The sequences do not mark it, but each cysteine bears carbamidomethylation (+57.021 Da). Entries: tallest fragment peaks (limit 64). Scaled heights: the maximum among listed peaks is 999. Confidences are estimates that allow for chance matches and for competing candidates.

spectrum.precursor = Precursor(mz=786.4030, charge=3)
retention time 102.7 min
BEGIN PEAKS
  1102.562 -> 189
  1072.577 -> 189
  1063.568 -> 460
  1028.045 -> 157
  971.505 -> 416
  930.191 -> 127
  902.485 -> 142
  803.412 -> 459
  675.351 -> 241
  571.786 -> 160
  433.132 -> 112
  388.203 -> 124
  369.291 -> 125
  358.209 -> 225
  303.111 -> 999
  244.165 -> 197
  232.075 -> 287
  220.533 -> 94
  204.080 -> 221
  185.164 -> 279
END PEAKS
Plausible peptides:
1. CAAIDLAGRDVLEAVQMSVNPK: 90%
Modified residues: only the fixed ones | Elemental formula: C99H169N29O33S2 | Calculated mass: 2356.1879 Da | Cleavages seen: 10 of 21 | Residues whose order the peaks leave open: C1-A2, D5-V11, E13-A14, M17-V19, P21-K22
What each peak is: a2 (204.08), b2 (232.08), y2 (244.17), b3 (303.11), y3 (358.21), b11²⁺ (571.79), y6 (675.35), y7 (803.41), y8 (902.49), y18²⁺ (971.51), y19²⁺ (1028.05), y20²⁺ (1063.57), y10 (1102.56)

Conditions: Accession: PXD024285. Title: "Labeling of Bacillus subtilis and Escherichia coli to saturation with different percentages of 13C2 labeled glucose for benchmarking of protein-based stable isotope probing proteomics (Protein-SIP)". Species in the dataset: Escherichia coli and Bacillus subtilis subsp. subtilis 6051-HGW. Sample details: strain: ATCC 6051; material: cells; medium: Bacillus minimal medium with glucose; treatment: glucose-2-13C labeling; dose: 0% 13C2 glucose (natural abundance). For digestion, trypsin was used. Acquisition: HCD on Q Exactive Plus.